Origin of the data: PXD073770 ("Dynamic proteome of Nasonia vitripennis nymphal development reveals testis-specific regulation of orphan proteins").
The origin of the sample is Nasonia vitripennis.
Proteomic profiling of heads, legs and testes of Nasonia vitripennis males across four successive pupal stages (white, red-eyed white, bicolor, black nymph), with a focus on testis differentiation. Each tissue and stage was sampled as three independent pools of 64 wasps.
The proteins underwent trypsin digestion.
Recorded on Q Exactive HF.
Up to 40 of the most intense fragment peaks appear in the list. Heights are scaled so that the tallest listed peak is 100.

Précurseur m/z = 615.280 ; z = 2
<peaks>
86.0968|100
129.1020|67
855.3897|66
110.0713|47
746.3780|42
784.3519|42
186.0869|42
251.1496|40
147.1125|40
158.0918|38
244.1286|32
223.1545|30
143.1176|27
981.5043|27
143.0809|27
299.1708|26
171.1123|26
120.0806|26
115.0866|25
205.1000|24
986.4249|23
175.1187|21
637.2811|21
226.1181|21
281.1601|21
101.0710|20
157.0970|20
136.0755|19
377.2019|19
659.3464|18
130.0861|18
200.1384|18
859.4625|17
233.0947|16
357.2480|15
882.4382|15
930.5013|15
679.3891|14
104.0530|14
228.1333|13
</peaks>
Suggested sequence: AATMAFMETEK
ID confidence: confident, 99%
PTMs: none; Formula: C52H84N12O18S2; Calculated monoisotopic mass: 1228.5468 Da; Intensity explained: 38%; Backbone bonds with an ion: 7 of 10; Precursor neutral mass: 1228.545 Da; Residues whose order the peaks leave open: M7-E8, T9-E10
Marked peaks: immonium M at 104.0530, a2 at 115.0866, immonium F at 120.0806, y1-H2O at 129.1020, y1-NH3 at 130.0861, b2 at 143.0809, y1 at 147.1125, b3-H2O at 226.1181, b3 at 244.1286, y3 at 377.2019, y5 at 637.2811, y6 at 784.3519, y7 at 855.3897, y8 at 986.4249